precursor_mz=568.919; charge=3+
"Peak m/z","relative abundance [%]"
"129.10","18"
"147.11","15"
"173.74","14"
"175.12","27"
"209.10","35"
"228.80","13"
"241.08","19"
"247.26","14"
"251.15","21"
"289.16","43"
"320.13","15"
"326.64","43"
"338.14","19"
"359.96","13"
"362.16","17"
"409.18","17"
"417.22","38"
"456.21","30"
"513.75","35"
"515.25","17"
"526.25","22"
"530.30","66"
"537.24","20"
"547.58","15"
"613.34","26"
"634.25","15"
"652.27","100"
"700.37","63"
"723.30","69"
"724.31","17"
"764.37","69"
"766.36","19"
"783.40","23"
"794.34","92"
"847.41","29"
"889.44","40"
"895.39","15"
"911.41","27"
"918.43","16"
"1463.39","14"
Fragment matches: 175.12 -> y1 +R, 289.16 -> y2 +N, 417.22 -> y3 +Q, 530.30 -> y4 +L, 764.37 -> y6 +SM[Oxidation], 911.41 -> y7 +M[Oxidation], 456.21 -> y7²⁺, 209.10 -> b2 +HA, 338.14 -> b3 +E, 409.18 -> b4 +A, 537.24 -> b5 +Q, 652.27 -> b6 +D, 326.64 -> b6²⁺, 723.30 -> b7 +A, 362.16 -> b7²⁺, 794.34 -> b8 +A, 613.34 -> y5-CH4SO, 700.37 -> y6-CH4SO, 847.41 -> y7-CH4SO, 320.13 -> b3-H2O, 634.25 -> b6-H2O, 547.58 -> parent-CH4SO³⁺
Peptide call: HAEAQDAAM[Oxidation]SM[Oxidation]LQNR (secure)
Modifications: oxidation on M9 and oxidation on M11
Molecular formula: C66H109N23O26S2
Monoisotopic mass: 1703.7356 Da
Bond coverage: 12 of 14
Order taken from the database: H1-A2, S10-M11

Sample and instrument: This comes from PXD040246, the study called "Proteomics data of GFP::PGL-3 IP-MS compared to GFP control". Species: Caenorhabditis elegans. The sample: material: embryos; treatment: heat stress (26 °C); extract: GFP-Trap immunoprecipitation. Proteins were cut into peptides with trypsin. Peptides were fragmented with HCD and the spectra were recorded on Orbitrap Exploris 480.